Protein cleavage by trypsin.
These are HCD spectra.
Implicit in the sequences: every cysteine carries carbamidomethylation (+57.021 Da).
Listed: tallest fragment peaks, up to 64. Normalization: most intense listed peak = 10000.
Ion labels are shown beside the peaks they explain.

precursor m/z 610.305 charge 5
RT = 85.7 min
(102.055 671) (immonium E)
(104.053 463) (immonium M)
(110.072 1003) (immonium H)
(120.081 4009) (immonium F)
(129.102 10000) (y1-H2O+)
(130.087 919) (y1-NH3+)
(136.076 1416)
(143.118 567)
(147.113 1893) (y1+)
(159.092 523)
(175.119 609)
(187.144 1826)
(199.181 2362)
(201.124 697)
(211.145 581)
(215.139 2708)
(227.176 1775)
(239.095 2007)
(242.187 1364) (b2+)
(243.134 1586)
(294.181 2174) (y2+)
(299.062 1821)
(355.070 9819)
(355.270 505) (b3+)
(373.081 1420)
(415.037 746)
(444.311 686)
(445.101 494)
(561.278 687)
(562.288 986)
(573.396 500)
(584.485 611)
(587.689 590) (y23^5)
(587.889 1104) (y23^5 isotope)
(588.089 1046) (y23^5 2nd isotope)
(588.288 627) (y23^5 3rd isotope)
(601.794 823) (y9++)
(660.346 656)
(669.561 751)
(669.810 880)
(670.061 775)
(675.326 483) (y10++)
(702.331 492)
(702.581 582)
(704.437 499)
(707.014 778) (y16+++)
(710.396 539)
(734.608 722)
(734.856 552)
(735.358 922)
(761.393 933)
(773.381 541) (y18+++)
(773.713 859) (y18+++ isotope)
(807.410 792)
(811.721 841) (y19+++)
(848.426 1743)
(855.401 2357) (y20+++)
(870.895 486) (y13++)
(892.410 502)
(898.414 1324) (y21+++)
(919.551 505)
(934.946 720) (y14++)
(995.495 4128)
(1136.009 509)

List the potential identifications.
LKLEMDAQHIKDEFFHEREDLEFK
Confidence: very high
Other possibilities: nothing close